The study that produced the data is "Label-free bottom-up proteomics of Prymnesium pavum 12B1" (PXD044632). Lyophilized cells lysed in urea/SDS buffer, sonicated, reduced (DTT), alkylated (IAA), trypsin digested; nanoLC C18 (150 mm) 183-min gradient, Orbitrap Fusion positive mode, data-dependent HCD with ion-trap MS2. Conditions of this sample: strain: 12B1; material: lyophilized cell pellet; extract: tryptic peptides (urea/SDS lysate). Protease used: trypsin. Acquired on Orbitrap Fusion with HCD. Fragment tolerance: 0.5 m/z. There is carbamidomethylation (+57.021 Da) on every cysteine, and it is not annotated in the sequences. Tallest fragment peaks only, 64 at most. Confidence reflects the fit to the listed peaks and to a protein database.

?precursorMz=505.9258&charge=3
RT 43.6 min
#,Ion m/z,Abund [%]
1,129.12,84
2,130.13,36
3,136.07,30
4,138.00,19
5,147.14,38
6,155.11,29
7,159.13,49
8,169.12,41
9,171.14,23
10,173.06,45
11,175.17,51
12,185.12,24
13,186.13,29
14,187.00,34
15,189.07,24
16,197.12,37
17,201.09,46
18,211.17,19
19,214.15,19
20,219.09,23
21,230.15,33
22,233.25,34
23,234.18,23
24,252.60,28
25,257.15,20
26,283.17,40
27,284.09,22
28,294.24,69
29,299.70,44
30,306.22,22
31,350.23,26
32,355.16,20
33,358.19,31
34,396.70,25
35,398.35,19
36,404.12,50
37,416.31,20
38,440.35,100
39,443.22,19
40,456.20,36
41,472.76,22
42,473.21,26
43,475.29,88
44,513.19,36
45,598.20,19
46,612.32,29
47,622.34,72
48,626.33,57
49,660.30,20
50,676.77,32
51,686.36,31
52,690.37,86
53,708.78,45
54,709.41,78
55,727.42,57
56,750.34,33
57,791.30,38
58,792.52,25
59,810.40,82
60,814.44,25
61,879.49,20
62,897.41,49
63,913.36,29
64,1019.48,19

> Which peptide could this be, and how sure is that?
VPGKDDITGEPLM[Oxidation]K (confidence 99%)

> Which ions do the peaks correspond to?
y6+: 690.37
y1-H2O+: 129.12
y2+: 294.24
y13++: 708.78
a2+: 169.12
y7+: 791.30
y1+: 147.14
b2+: 197.12
b6+: 612.32
y4++: 252.60
y13+++: 473.21
y7++: 396.70
y12++: 660.30
y9+: 1019.48

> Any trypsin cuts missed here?
Missed sites: 1, after K4.